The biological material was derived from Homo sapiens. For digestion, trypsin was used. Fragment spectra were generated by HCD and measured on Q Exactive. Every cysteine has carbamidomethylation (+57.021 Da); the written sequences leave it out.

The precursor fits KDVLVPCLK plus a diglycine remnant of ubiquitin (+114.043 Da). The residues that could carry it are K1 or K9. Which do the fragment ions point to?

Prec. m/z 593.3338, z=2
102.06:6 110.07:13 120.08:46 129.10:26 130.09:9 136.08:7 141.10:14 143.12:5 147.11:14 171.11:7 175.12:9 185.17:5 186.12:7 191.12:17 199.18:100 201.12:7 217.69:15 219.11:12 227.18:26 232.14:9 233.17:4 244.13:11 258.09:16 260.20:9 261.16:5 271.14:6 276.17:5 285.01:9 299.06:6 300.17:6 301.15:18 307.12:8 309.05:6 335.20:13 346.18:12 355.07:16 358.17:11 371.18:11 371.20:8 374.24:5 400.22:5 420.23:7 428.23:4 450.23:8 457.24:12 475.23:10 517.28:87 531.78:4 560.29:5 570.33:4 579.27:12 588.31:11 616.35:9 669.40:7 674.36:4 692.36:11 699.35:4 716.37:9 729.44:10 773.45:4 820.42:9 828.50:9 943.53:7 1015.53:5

The observation of y1 at 147.11, b5++ at 335.20 and y4 at 517.28 is consistent with K1 and inconsistent with K9. The residue carrying it is K1: K[GG]DVLVPCLK.

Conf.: 0.90
Assigned peaks: y4 at 517.28; y1-H2O at 129.10; y1 at 147.11; b5++ at 335.20; b3 at 457.24; int PCL at 371.18; b2 at 358.17; y6 at 729.44; y7 at 828.50; y5 at 616.35; y1-NH3 at 130.09; y2 at 260.20; b5 at 669.40; y3 at 420.23; y8 at 943.53; y5-NH3++ at 300.17; b4 at 570.33